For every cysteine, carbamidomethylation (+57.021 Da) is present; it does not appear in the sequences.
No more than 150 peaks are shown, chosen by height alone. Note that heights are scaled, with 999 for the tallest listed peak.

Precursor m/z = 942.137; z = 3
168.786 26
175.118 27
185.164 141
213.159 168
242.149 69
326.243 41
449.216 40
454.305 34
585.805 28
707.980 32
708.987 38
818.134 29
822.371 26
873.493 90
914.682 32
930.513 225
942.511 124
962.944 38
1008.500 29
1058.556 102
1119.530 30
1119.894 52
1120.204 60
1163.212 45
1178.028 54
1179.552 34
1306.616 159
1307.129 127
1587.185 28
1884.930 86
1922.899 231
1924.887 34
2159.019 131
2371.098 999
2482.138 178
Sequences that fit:
1. VILQPDVHPGNCW[+31.9898]AFQGPQGFAVVR - unlikely, 35%
2. something unlisted - likely, 65%
Neutral mass: 2823.389 Da
Fragment assignments: 175.118 y1, 185.164 a2, 213.159 b2, 242.149 int LQ, 326.243 b3, 449.216 int PDVH, 454.305 b4, 873.493 y8, 930.513 y9, 1306.616 y23 2+, 1307.129 y23 2+ 13C, 1922.899 y17, 2159.019 y19, 2371.098 y21, 2482.138 y22-NH3

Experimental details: Organism of origin: Mus musculus. Conditions of this sample: strain: GC-1 spermatogonial cell line; material: cell lysate; extract: anti-Flag immunoprecipitation, in-gel digest. Proteolytic enzyme: trypsin. Measurements were performed with Orbitrap Fusion Lumos as the instrument. Peaks come from MaxQuant's processed lists, in which most multiply charged fragments are given as 1+.